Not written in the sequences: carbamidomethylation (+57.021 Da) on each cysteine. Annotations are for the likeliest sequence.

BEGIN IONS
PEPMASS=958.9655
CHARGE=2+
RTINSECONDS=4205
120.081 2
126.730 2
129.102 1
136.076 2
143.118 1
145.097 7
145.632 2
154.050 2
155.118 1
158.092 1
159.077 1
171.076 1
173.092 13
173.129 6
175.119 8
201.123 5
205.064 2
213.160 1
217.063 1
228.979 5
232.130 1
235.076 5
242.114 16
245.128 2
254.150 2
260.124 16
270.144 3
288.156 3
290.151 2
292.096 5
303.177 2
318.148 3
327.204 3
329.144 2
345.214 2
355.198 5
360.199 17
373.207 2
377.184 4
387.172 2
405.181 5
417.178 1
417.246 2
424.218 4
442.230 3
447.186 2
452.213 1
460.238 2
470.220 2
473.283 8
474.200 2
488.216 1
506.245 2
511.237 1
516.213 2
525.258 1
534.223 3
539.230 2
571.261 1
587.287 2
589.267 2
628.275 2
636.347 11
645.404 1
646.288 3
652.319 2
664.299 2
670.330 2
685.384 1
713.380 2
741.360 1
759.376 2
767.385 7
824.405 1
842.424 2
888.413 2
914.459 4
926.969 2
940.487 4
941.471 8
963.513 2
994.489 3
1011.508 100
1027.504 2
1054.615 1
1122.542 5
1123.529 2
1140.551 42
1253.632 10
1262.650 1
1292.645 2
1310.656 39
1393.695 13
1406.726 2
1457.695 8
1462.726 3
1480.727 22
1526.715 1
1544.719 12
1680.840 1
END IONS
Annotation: 175.119 is y1 +R | 303.177 is y3 +GA | 360.199 is y4 +G | 473.283 is y5 +I | 636.347 is y6 +Y | 767.385 is y7 +M | 914.459 is y8 +F | 1011.508 is y9 +P | 1140.551 is y10 +E | 1253.632 is y11 +L | 1310.656 is y12 +G | 1457.695 is y13 +M[+15.9949] | 1544.719 is y14 +S | 173.092 is b2 +TA | 260.124 is b3 +S | 373.207 is b4 +I | 460.238 is b5 +S | 664.299 is b7 +M[+15.9949]G | 158.092 is y1-NH3 | 994.489 is y9-NH3 | 1122.542 is y10-H2O | 1123.529 is y10-NH3 | 1292.645 is y12-H2O | 1393.695 is y13-CH4SO | 1480.727 is y14-CH4SO | 1526.715 is y14-H2O | 1680.840 is y16-CH4SO | 242.114 is b3-H2O | 355.198 is b4-H2O | 442.230 is b5-H2O | 589.267 is b6-H2O | 646.288 is b7-H2O | 713.380 is b8-CH4SO | 759.376 is b8-H2O | 842.424 is b9-CH4SO | 888.413 is b9-H2O | 145.097 is a2 | 232.130 is a3 | 345.214 is a4 | 926.969 is prec-CH4SO++ | 159.077 is int(AS) | 173.129 is int(SI-CO) | 201.123 is int(SI) | 205.064 is int(M[+15.9949]G) | 217.063 is int(SM[+15.9949]-H2O) | 235.076 is int(SM[+15.9949]) | 245.128 is int(PF) | 270.144 is int(SIS-H2O) | 288.156 is int(SIS) | 292.096 is int(SM[+15.9949]G) | 318.148 is int(M[+15.9949]GL) | 405.181 is int(ISM[+15.9949]G) | 539.230 is int(PFMY) | 652.319 is int(PFMYI) | 120.081 is Imm-F | 136.076 is Imm-Y
Suggested sequence: TASISM[+15.9949]GLEPFMYIGGAR - very strong
Theoretical neutral mass: 1915.9172 Da
Share of listed intensity explained: 83%
Order not fixed by the main ion series: T1-A2, G16-A17

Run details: The sample: organism: Metallosphaera javensis; material: whole cells; treatment: none (host monoculture). Digestion of the proteins employed trypsin. Instrument = Orbitrap Exploris 480; fragmentation = HCD.